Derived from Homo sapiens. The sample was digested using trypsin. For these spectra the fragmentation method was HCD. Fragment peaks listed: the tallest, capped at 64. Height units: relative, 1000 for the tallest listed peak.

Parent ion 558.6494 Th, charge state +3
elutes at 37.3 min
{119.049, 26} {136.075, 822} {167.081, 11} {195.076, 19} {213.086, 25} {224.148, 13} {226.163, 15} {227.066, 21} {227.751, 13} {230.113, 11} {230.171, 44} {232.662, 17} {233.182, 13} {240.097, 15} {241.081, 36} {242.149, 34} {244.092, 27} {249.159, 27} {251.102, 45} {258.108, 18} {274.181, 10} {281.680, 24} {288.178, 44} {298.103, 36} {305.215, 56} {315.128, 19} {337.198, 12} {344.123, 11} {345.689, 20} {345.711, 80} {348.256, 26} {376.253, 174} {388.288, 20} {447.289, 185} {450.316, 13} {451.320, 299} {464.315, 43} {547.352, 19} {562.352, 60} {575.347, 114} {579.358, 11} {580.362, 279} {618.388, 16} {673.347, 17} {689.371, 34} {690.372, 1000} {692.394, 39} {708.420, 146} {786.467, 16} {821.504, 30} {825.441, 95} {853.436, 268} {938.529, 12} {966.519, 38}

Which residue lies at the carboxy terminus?
Lysine, K.

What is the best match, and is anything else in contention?
[TMTpro]-AAQDYLQEK[TMTpro], probability 0.99

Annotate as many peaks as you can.
b4 690.372
Imm-Y 136.075
y1 451.320
y2 580.362
b5 853.436
b2 447.289
b1 376.253
y3 708.420
b3 575.347
a5 825.441
y3-H2O^2 345.711
y2-H2O 562.352
cleaved tag 305.215
b6 966.519
internal-LQ 242.149
y4 821.504
internal-QD 244.092
a1 348.256
y2-H2O^2 281.680
a3 547.352
internal-AQD 315.128
internal-QE 258.108
b4-NH3 673.347
y1^2 226.163
internal-QE-H2O 240.097
a6 938.529
internal-QE-CO 230.113

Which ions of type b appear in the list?
b1, b2, b3, b4, b5 and b6.

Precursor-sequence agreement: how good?
-1.1 ppm, based on a calculated m/z of 558.6500.